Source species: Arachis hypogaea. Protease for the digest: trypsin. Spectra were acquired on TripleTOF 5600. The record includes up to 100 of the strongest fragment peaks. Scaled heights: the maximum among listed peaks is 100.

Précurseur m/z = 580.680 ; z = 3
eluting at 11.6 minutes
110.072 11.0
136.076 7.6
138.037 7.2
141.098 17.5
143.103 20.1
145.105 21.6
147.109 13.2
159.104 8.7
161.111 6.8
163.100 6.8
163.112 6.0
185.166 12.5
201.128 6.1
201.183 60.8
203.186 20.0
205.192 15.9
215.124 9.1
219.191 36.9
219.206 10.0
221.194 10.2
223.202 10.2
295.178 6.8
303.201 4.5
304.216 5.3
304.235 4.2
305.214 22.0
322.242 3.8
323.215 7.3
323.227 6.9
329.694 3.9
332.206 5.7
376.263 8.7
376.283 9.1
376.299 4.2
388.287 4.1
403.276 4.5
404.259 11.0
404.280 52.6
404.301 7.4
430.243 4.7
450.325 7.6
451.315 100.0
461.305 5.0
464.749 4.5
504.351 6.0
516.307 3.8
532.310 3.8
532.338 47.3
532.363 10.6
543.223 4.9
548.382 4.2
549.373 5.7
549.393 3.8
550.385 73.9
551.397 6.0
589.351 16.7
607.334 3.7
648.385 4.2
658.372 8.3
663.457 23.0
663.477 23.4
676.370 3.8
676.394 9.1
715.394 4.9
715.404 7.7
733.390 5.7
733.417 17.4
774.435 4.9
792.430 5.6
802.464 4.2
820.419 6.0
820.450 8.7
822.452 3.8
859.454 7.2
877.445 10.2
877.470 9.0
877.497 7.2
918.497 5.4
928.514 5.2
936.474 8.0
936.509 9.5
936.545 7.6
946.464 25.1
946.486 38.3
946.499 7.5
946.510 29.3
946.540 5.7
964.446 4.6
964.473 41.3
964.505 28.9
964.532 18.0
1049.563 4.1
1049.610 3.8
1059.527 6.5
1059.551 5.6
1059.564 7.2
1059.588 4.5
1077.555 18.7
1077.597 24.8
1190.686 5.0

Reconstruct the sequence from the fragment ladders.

A neutral mass of 1739.018 Da follows from the precursor at m/z 580.680 with charge 3+.

Start at 19.018 (water plus a proton) and follow the y series from the C-terminus:
y1 451.315: +432.297 = K(+304.21)
y2 550.385: +99.070 = V
y3 663.477: +113.092 = L/I
How far from the last y ion to MH+? 1076.55 = a gap, not read here

b-ion series, N-terminus onward, starting at 1.007 (a proton):
b1 404.280: +403.273 = V with the terminal +304.21
b2 532.338: +128.058 = Q
b3 589.351: +57.013 = G
b4 676.394: +87.043 = S
b5 733.417: +57.023 = G
b6 820.450: +87.033 = S
b7 877.470: +57.020 = G
b8 964.505: +87.035 = S
b9 1077.597: +113.092 = L/I
b10 1190.686: +113.089 = L/I
Final b -> MH+ less water: 531.33 = a gap, not read here

Spectrum assigned to [+304.2054]-VQGSGSGSIIVK[+304.2054] (calc. 1739.040 Da). Note that the steps do not separate L from I.

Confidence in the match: 99%
Fragment ions: whole tag = 305.214, a1 = 376.283, b1 = 404.280, y1 = 451.315, a2 = 504.351, b2 = 532.338, y2 = 550.385, b3 = 589.351, b4-H2O = 658.372, y3 = 663.477, b4 = 676.394, b5-H2O = 715.404, b5 = 733.417, b6 = 820.450, b7-H2O = 859.454, b7 = 877.470, a8 = 936.509, b8-H2O = 946.486, b8 = 964.505, b9-H2O = 1059.564, b9 = 1077.597, b10 = 1190.686